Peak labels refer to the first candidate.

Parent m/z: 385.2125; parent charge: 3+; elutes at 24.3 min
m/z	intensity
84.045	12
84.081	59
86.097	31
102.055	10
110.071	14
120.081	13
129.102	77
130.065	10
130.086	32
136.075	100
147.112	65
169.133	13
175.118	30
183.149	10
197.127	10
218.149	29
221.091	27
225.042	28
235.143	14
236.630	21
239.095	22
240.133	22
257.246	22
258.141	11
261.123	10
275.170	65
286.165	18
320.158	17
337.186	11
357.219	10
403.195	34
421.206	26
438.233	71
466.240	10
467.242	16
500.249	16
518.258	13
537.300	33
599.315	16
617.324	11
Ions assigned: 84.045 immonium E-H2O, 84.081 immonium K-NH3, 102.055 a1, 129.102 y1-H2O, 130.086 y1-NH3, 136.075 immonium Y, 147.112 y1, 169.133 internal PV-CO, 197.127 internal PV, 218.149 y2, 221.091 internal YG, 240.133 b2-H2O, 258.141 b2, 261.123 internal YP, 275.170 y3, 320.158 internal VYG, 403.195 b3-H2O, 421.206 b3, 438.233 y4, 500.249 b4-H2O, 518.258 b4, 537.300 y5, 599.315 b5-H2O, 617.324 b5
Proposed peptide: EKYPVVYGAK (confidence 99%)
PTMs: none
Monoisotopic mass: 1152.6179 Da
Precursor error: -1.9 ppm
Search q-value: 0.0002
Source protein: DNA-directed RNA polymerase subunit beta' (rpoC, A0A0K2G9J9)
Location: 987-996
Taxon: Nitrospira moscoviensis
Residues the ladder does not order: E1-K2

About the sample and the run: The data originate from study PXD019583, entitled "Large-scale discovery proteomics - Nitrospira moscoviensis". The material is from Nitrospira moscoviensis. Peptides were produced with trypsin as the protease. Spectrometer: Q Exactive.